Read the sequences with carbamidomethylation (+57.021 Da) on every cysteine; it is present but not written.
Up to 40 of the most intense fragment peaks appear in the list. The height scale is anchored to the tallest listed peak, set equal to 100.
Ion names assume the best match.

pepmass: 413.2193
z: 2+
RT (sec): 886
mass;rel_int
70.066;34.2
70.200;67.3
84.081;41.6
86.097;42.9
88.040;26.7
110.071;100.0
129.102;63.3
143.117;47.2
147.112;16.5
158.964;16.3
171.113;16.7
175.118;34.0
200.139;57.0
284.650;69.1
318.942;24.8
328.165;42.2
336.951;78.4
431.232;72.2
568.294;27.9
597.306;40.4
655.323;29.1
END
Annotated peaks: imm H 110.071 | y4 431.232 | y5++ 284.650 | a2 143.117 | imm L/I 86.097 | y6++ 328.165 | y1 175.118 | y6 655.323 | y5 568.294 | b2 171.113
Best candidate: GLSHGAQR
Reliability: 98%
Calculated monoisotopic mass: 824.4253 Da; Precursor mass error: -1.5 ppm; Share of listed intensity explained: 51%; Bond coverage: 4 of 7; Protein match: Polyamine deacetylase HDAC10 (HDAC10, Q969S8); Taxon: Homo sapiens; Neutral mass: 824.424 Da

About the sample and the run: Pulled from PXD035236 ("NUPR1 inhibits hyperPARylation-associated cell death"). The biological source of the sample is Homo sapiens. The sample: strain: MiaPaCa-2; material: cell lysate immunoprecipitate; treatment: glucose starvation; time: 24 h; extract: anti-GFP immunoprecipitation (GFP-Trap). The enzyme used for digestion was trypsin. Instrument: Q Exactive Plus (fragmentation by HCD).